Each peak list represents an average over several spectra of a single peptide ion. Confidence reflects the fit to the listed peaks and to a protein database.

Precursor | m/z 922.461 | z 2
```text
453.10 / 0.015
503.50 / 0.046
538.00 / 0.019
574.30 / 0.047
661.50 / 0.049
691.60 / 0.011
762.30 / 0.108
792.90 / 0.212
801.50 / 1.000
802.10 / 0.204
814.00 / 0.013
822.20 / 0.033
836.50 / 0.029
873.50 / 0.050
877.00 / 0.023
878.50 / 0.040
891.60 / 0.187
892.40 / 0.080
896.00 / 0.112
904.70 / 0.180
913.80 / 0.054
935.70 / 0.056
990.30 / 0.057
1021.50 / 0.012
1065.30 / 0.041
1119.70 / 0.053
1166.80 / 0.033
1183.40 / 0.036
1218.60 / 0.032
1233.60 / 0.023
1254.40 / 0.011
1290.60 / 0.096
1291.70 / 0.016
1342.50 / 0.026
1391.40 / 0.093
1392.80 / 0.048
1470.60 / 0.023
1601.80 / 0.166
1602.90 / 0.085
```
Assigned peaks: 503.50 is y4; 574.30 is y5 +A; 661.50 is y6 +S; 762.30 is y7 +T; 891.60 is y8 +E; 990.30 is y9 +V; 1119.70 is y10 +E; 1233.60 is y11 +N; 1290.60 is y12 +G; 1391.40 is y13 +T; 1601.80 is y15 +PL; 801.50 is y15^2; 1183.40 is b11; 873.50 is y8-H2O; 836.50 is b8-H2O; 1065.30 is b10-NH3; 792.90 is y15-H2O^2 or y15-NH3^2; 892.40 is y8+i; 1291.70 is y12+i; 1602.90 is y15+i
Proposed sequence: NQPLTGNEVETSAQLSR
ID confidence: 99%
Alternative assignments: -
PTMs: none | Chemical formula: C75H126N24O30 | Theoretical neutral mass: 1842.9072 Da | Share of listed intensity explained: 72% | Protein: Transcription factor TFIIIB component B'' (bdp1, O94481) | Protein positions: 40-56 | Species: Schizosaccharomyces pombe

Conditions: Organism of origin: Schizosaccharomyces pombe. How were the ions fragmented? By CID. Expect fragment mass errors of up to 0.5 m/z.